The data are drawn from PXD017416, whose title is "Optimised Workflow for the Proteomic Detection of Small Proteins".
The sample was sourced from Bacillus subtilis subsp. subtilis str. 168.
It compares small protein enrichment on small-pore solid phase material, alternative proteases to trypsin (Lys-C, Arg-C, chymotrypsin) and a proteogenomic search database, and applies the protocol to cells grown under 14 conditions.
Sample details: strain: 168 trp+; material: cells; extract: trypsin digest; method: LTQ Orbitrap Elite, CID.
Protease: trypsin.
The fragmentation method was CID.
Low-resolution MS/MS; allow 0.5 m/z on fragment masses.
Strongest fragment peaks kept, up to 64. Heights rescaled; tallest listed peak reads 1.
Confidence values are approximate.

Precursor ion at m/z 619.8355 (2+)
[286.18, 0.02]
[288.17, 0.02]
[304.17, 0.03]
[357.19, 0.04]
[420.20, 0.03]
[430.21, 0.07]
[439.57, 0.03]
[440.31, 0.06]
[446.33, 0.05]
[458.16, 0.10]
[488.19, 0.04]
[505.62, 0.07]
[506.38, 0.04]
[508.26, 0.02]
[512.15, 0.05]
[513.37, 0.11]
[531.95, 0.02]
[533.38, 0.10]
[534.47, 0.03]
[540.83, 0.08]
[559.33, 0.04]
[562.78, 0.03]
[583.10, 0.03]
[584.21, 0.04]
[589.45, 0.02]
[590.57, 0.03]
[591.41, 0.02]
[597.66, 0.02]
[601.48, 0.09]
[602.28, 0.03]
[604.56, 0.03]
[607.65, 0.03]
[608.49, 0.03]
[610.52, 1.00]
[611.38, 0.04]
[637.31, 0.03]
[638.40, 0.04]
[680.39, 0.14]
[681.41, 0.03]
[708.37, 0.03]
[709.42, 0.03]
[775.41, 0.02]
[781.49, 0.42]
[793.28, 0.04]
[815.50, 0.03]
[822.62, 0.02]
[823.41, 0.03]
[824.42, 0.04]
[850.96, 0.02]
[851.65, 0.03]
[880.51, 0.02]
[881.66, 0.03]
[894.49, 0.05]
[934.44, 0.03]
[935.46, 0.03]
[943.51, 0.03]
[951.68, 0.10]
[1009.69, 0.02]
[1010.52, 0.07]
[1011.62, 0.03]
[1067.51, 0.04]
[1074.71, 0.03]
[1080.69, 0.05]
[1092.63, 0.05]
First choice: SAEGITFSSLVK
Confidence in the match: 0.99
Mods: none; Molecular formula: C55H91N13O19; Calculated mass: 1237.6554 Da; Share of listed intensity explained: 62%; Protein: Plipastatin synthase subunit B (ppsB, P39846); Location: 309-320; Taxon: Bacillus subtilis; Measured neutral mass: 1237.656 Da; Order taken from the database: S1-A2, L10-V11
Fragment matches: 288.17 b3 | 430.21 a5 | 440.31 b5-18 | 446.33 y4 | 458.16 b5 | 533.38 y5 | 534.47 y5 M+1 | 540.83 y10(2+) | 559.33 b6 | 610.52 parent-18(2+) | 680.39 y6 | 681.41 y6 M+1 | 775.41 b8-18 | 781.49 y7 | 793.28 b8 | 880.51 b9 | 894.49 y8 | 951.68 y9 | 1074.71 b11-18 | 1080.69 y10 | 1092.63 b11